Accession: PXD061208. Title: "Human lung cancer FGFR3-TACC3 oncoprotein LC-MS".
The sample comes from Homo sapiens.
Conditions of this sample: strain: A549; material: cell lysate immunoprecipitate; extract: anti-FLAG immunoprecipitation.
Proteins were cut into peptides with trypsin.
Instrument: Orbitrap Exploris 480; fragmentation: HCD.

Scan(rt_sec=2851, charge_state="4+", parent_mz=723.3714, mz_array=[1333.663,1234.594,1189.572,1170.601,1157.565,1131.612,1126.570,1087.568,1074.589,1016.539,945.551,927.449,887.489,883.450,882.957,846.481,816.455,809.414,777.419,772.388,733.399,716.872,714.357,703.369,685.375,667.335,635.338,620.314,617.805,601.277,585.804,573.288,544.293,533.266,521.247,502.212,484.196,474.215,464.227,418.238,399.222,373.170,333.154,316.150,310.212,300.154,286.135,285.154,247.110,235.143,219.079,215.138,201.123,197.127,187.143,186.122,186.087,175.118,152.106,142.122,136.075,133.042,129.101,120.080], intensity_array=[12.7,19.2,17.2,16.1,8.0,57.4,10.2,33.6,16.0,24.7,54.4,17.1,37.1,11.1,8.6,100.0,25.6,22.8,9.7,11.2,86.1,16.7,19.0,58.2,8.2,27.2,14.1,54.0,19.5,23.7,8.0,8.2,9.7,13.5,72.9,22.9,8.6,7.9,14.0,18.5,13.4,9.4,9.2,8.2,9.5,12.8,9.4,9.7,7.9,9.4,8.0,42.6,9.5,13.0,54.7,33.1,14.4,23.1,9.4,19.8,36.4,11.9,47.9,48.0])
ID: LTLGKPLGEGC[+57.0215]FGQVVM[+15.9949]AEAIGIDKDR
Conf.: 0.99
Bonds covered: 15 of 26 | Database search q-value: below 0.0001 | Protein match: Fibroblast growth factor receptor 3 (FGFR3, P22607) | Precursor neutral mass: 2889.456 Da | Order not fixed by the main ion series: L1-T2, L3-K5, P6-C11, G13-Q14, G22-I23, K25-D26
Peak identities: 703.369 is y6, 187.143 is a2, 120.080 is imm. F, 215.138 is b2, 887.489 is y8, 1087.568 is y10, 186.122 is internal GK, 667.335 is y12^2+, 816.455 is y7, 1016.539 is y9, 175.118 is y1, 809.414 is y15^2+, 617.805 is y11^2+, 1234.594 is y11, 418.238 is y3, 1189.572 is y22^2+, 716.872 is y13^2+, 1170.601 is b23-18^2+, 186.087 is internal GQ, 635.338 is y12-64^2+, 533.266 is y4, 399.222 is internal IGID, 197.127 is b2-18, 300.154 is internal LGE, 1333.663 is y12, 133.042 is imm. C(cam), 772.388 is y14-17^2+, 285.154 is internal GQV, 544.293 is y10^2+, 310.212 is b3-18, 286.135 is internal GID, 333.154 is internal FGQ, 882.957 is y16^2+, 1157.565 is y22-64^2+, 219.079 is internal M[+15.9949]A, 585.804 is y11-64^2+, 247.110 is internal VM[+15.9949]
Likely also present: SDIGEVILVGGMTR (2+), giving 316.150 is b3, 373.170 is b4, 464.227 is y4, 502.212 is b5, 521.247 is y5, 601.277 is b6, 620.314 is y6, 714.357 is b7, 733.399 is y7, 846.481 is y8, 945.551 is y9, 1074.589 is y10, 1131.612 is y11